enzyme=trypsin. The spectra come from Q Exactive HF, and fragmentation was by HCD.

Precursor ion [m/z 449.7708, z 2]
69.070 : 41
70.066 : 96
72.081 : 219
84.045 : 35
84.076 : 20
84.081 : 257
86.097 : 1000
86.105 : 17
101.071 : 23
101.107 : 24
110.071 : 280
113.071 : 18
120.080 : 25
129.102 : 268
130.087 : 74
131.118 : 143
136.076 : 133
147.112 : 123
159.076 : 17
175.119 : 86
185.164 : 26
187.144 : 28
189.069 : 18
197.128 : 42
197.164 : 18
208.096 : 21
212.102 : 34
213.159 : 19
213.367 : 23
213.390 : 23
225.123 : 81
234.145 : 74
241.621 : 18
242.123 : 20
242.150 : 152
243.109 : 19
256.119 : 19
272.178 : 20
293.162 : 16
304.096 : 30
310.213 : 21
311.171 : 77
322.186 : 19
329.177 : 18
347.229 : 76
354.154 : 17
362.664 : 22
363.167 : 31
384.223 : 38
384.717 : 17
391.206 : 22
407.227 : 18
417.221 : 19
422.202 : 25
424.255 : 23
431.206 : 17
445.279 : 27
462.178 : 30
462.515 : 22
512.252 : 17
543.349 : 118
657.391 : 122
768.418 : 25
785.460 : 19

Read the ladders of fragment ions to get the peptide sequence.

Given a precursor m/z of 449.7708 and a charge of 2+, the neutral mass equals 897.527 Da.

y fragments, read from the C-terminus, starting with one water and one proton (19.018):
y1 147.112: +128.094 = K
y2 234.145: +87.033 = S
y3 347.229: +113.084 = L/I
y5 543.349: +196.120 = possibly P + V
y6 657.391: +114.042 = N
y7 785.460: +128.069 = Q
MH+ - last y ion: 113.07 = L/I

So far the sequence reads LQN{196.120}LSK, with masses in place of the unread parts. Each L may be isoleucine.

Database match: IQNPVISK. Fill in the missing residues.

196.120 Da is PV, whose residues add up to 196.121.
Its calculated mass is 897.528 Da, and the precursor gives 897.527.

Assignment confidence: 0.99
Marked peaks: [(70.066, "imm. P"), (72.081, "imm. V"), (84.045, "imm. Q-NH3"), (84.081, "imm. K-NH3"), (86.097, "imm. L/I"), (101.071, "imm. Q"), (101.107, "imm. K"), (129.102, "y1-H2O+"), (130.087, "y1-NH3+"), (147.112, "y1+"), (185.164, "internal VI-CO"), (197.128, "internal PV"), (212.102, "internal NP"), (213.159, "internal VI"), (225.123, "b2-NH3+"), (234.145, "y2+"), (242.150, "b2+"), (243.109, "internal QN"), (272.178, "y5++"), (310.213, "internal PVI"), (311.171, "internal NPV"), (347.229, "y3+"), (384.223, "y7-H2O++"), (384.717, "y7-NH3++"), (424.255, "internal NPVI"), (543.349, "y5+"), (657.391, "y6+"), (768.418, "y7-NH3+"), (785.460, "y7+")]